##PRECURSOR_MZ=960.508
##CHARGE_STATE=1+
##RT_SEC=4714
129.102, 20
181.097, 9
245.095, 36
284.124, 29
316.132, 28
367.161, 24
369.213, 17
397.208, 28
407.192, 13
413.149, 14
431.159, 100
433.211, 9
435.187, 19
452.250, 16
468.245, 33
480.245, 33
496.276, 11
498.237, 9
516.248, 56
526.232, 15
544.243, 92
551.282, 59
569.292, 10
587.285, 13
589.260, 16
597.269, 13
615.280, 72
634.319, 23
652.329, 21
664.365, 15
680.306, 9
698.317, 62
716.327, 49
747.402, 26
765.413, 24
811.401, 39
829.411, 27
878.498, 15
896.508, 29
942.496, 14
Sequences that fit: {"M[+15.9949]PADIATLL": "99%"}
Molecular formula: C42H73N9O14S
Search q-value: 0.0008
Assigned peaks: 181.097 [b2-CH4SO]; 245.095 [b2]; 284.124 [int. PAD]; 316.132 [b3]; 367.161 [b4-CH4SO]; 397.208 [int. PADI]; 413.149 [b4-H2O]; 431.159 [b4]; 468.245 [int. PADIA]; 480.245 [b5-CH4SO]; 516.248 [a5]; 526.232 [b5-H2O]; 544.243 [b5]; 551.282 [b6-CH4SO]; 569.292 [int. PADIAT]; 587.285 [a6]; 597.269 [b6-H2O]; 615.280 [b6]; 652.329 [b7-CH4SO]; 698.317 [b7-H2O]; 716.327 [b7]; 765.413 [b8-CH4SO]; 811.401 [b8-H2O]; 829.411 [b8]; 896.508 [precursor-CH4SO]; 942.496 [precursor-H2O]

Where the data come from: organism=Homo sapiens. Conditions of this sample: strain: LP-1; material: cell line MHC class I immunopeptides; extract: 35% acetonitrile C18 elution. Note that the peptides were measured with no protease digestion. Which instrument and fragmentation? Q Exactive and HCD.